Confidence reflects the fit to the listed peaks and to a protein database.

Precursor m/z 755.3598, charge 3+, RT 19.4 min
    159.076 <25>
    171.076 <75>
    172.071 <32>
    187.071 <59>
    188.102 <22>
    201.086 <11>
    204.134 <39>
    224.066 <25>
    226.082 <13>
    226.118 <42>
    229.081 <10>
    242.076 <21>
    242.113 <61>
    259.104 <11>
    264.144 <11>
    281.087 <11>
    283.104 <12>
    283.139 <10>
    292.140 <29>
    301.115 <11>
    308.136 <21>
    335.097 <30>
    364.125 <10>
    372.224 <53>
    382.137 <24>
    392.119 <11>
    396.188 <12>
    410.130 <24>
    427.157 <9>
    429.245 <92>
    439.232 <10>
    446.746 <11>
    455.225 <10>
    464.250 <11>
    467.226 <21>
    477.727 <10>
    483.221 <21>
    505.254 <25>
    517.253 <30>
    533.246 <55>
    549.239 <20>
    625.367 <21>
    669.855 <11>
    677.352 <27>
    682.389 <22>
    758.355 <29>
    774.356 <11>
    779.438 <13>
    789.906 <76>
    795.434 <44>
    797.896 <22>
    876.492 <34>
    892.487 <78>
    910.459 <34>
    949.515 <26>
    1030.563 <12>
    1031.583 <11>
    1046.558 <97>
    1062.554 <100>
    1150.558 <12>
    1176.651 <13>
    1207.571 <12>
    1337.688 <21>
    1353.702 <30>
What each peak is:
y12 1062.554
y5 429.245
y10 892.487
y18++ 789.906
int P[Oxidation]G 171.076
int P[Oxidation]GA 242.113
b2 187.071
y4 372.224
y9 795.434
int GAP 226.118
y2 204.134
y21++ 910.459
int NG 172.071
y15 1353.702
int PGAPGH 517.253
int PGH 292.140
y15++ 677.352
y11 949.515
a2 159.076
y8 682.389
int GHP[Oxidation] 308.136
int P[Oxidation]GAPGA 467.226
y7 625.367
int P[Oxidation]GAPG 396.188
b3-H2O 283.104
b3 301.115
int PP[Oxidation]GPV 464.250
y10++ 446.746
int SP[Oxidation] 201.086
int NGS 259.104
int GAPG 283.139
b5-H2O 427.157
Ranking: {"GENGSP[Oxidation]GAPGAPGHP[Oxidation]GPP[Oxidation]GPVGPAGK": "30%", "GENGSP[Oxidation]GAPGAP[Oxidation]GHPGPP[Oxidation]GPVGPAGK": "30%"}
The site of the modification is ambiguous.
Precursor neutral mass: 2263.058 Da

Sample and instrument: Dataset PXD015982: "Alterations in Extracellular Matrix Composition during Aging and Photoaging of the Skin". The sample material stems from Homo sapiens. The sample: material: skin, inner arm (sun-protected); extract: insoluble ECM fraction (CNBr digest). The protein sample was treated with trypsin for digestion. Spectra from LTQ Orbitrap Velos.